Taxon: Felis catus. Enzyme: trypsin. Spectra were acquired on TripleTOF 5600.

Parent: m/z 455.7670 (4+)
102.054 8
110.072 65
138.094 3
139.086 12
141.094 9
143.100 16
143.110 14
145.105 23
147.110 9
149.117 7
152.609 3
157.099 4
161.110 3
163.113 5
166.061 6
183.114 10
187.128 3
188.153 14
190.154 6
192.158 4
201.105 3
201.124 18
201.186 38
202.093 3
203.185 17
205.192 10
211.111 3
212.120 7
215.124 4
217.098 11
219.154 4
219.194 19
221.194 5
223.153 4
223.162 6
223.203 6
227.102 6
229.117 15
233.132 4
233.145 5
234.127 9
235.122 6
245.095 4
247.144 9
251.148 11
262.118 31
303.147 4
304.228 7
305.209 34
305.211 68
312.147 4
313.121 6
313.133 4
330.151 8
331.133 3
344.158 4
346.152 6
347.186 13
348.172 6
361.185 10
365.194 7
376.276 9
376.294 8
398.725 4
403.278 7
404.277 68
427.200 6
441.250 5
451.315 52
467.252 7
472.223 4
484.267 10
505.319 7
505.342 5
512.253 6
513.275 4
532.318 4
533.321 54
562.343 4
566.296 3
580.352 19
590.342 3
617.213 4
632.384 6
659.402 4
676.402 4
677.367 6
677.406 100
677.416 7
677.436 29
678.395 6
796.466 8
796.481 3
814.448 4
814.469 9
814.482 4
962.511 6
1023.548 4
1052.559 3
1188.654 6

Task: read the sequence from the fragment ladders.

Precursor m/z 455.7670, charge 4+, neutral mass 1819.039 Da.

The y-ion series, read from the C-terminus, with a start of 19.018 (water plus a proton):
y1 451.315: +432.297 = K(+304.21)
y2 580.352: +129.037 = E
y3 677.416: +97.064 = P
y4 814.469: +137.053 = H
y? 1188.654: +374.185 = an open gap
Last y ion to whole peptide (MH+): 631.39 = an open gap

Stepping through the b ions from the N-terminus, beginning from a proton (1.007):
b1 404.277: +403.270 = V with the terminal +304.21
b2 533.321: +129.044 = E
b3 632.384: +99.063 = V

The steps fix (itraq8)-VEV<gap 374.185>HPEK(itraq8), where a mass stands for residues that they leave open.

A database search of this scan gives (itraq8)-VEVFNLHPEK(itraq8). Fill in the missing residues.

- FNL: calculated 374.195, observed 374.185
Peptide mass: 1819.045 Da (calculated).

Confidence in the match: 99%
Annotated peaks: 102.05 imm E, 110.07 imm H, 305.21 cleaved tag, 361.19 VFN internal, 376.28 a1, 398.73 y4-H2O(2+), 404.28 b1, 451.32 y1, 505.32 a2, 512.25 FNLH internal, 533.32 b2, 562.34 y2-H2O, 580.35 y2, 632.38 b3, 659.40 y3-H2O, 677.42 y3, 796.47 y4-H2O, 814.47 y4, 1188.65 y7